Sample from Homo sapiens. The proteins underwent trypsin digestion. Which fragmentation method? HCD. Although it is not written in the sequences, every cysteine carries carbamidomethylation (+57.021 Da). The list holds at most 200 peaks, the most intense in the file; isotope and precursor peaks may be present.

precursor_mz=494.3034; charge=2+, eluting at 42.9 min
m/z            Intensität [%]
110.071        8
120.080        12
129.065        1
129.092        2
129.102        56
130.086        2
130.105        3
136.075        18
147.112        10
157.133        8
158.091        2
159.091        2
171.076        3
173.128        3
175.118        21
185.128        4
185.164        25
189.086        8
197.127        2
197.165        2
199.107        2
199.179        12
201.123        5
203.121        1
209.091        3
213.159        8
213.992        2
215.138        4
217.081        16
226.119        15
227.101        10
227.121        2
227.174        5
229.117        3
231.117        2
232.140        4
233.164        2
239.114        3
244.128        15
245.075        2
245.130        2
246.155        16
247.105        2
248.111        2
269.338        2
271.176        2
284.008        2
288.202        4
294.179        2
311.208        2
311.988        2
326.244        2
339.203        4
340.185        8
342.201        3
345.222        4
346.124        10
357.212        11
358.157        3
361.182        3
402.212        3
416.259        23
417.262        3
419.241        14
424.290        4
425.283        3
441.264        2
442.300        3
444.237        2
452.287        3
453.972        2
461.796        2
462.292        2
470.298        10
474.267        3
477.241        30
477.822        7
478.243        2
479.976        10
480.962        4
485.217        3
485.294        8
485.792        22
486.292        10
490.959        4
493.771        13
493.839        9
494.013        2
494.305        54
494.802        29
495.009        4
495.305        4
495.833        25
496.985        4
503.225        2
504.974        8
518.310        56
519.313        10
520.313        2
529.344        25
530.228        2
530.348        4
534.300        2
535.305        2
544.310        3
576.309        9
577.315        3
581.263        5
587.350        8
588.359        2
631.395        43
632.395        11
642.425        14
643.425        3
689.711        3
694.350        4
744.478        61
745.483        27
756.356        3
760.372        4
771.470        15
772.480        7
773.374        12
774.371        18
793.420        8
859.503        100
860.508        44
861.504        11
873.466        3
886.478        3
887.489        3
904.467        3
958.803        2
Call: KDLIVMLR (high)
Modified residues: none
Molecular formula: C44H82N12O11S
Theoretical neutral mass: 986.5947 Da
Precursor mass error: -2.5 ppm
Intensity explained: 52%
Order taken from the database: none
Fragment annotation: 175.118: y1 | 288.202: y2 | 419.241: y3 | 518.310: y4 | 631.395: y5 | 744.478: y6 | 859.503: y7 | 244.128: b2 | 357.212: b3 | 470.298: b4 | 158.091: y1-NH3 | 271.176: y2-NH3 | 402.212: y3-NH3 | 226.119: b2-H2O | 227.101: b2-NH3 | 339.203: b3-H2O | 340.185: b3-NH3 | 452.287: b4-H2O | 442.300: a4 | 485.294: parent-H2O 2+ | 485.792: parent-NH3 2+ | 494.305: parent 2+ | 185.164: int(IV-CO) | 199.179: int(LI-CO) | 201.123: int(DL-CO) | 203.121: int(VM-CO) | 213.159: int(IV) | 227.174: int(LI) | 229.117: int(DL) | 231.117: int(VM) | 245.130: int(ML) | 326.244: int(LIV) | 342.201: int(DLI) | 227.121: b2-H2O 13C | 486.292: parent-NH3 2+ 13C | 519.313: y4 13C | 520.313: y4 13C2 | 632.395: y5 13C | 745.483: y6 13C | 860.508: y7 13C | 861.504: y7 13C2